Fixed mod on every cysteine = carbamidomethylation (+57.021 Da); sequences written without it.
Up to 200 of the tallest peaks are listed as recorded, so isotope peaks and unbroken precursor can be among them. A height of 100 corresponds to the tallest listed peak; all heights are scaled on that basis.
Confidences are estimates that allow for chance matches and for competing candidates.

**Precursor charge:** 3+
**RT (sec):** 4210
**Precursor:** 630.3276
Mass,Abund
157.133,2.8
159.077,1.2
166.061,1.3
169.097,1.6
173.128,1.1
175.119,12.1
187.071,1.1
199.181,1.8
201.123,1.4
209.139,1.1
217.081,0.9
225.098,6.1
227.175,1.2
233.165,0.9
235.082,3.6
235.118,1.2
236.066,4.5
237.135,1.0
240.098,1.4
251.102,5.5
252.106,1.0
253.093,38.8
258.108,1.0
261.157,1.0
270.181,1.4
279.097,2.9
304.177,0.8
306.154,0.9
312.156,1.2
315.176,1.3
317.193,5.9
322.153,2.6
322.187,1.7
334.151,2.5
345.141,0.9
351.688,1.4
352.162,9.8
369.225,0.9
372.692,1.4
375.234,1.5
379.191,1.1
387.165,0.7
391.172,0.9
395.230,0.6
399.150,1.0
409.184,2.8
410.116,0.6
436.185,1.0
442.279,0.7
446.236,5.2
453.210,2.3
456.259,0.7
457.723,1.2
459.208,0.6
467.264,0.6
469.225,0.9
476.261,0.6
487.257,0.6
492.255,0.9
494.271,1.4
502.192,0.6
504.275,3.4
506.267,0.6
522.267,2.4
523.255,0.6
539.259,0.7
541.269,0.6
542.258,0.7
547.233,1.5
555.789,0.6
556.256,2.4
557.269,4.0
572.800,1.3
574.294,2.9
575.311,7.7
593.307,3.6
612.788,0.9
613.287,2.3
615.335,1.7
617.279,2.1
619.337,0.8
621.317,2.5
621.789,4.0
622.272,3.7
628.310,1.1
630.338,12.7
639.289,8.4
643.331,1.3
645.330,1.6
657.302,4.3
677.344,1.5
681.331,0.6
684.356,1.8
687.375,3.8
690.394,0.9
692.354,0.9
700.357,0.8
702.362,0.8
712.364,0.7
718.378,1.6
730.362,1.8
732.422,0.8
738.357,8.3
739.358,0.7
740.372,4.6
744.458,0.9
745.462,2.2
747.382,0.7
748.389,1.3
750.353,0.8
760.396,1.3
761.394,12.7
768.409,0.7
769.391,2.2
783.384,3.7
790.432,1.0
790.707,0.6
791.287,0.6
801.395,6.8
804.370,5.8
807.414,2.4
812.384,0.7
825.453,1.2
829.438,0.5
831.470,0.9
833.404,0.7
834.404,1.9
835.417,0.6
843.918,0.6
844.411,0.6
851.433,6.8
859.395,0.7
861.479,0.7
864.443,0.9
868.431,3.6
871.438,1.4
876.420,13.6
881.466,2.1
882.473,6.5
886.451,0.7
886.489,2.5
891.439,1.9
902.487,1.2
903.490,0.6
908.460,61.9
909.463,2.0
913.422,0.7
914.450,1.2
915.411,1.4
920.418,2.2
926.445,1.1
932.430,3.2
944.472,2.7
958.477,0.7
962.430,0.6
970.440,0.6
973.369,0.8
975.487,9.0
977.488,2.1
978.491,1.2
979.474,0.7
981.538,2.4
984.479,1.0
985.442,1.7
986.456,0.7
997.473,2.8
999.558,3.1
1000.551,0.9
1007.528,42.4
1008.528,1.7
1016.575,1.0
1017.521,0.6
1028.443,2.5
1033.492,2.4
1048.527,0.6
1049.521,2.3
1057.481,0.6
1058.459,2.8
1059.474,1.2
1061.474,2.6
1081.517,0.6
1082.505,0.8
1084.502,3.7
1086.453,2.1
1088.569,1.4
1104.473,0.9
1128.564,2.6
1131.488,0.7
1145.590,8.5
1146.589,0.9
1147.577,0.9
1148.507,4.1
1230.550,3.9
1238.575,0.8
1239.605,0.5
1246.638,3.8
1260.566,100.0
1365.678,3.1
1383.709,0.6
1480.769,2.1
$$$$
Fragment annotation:
175.119 → y1 +R
375.234 → y3 +VT
504.275 → y4 +E
575.311 → y5 +A
761.394 → y6 +W
876.420 → y7 +D
975.487 → y8 +V
1088.569 → y9 +I
1145.590 → y10 +G
1246.638 → y11 +T
1383.709 → y12 +H
692.354 → y12 2+
1480.769 → y13 +P
322.187 → b3 +AIH
506.267 → b5 +SP
643.331 → b6 +H
372.692 → b7 2+ +T
801.395 → b8 +G
1128.564 → b11 +IVD
807.414 → b15 2+
487.257 → y4-NH3
859.395 → y7-NH3
1365.678 → y12-H2O
843.918 → y15-H2O 2+
304.177 → b3-H2O
783.384 → b8-H2O
555.789 → b11-H2O 2+
157.133 → a2
615.335 → a6
1146.589 → y10 iso1
Peptide: AIHSPHTGIVDWAEVTR
Est. probability: 99%
Mods: none
Error: +1.0 ppm
Bond coverage: 14 of 16
Stretches of unproven order: A1-H3
Probable second peptide in the scan: DHVGLVWYDR/2 at m/z 630.31, with b2 253.093, b3 352.162, b4 409.184, y3 453.210, b5 522.267, y4 639.289, y5 738.357, y6 851.433, y7 908.460, y8 1007.528

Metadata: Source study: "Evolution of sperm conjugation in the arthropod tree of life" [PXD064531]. The sample: organism: Cuerna striata; material: spermatostyles (pooled from several males); extract: SDS-PAGE gel slice, in-gel tryptic digest; fraction: gel slice 2. Digestion: trypsin. Acquired on Orbitrap Fusion Lumos.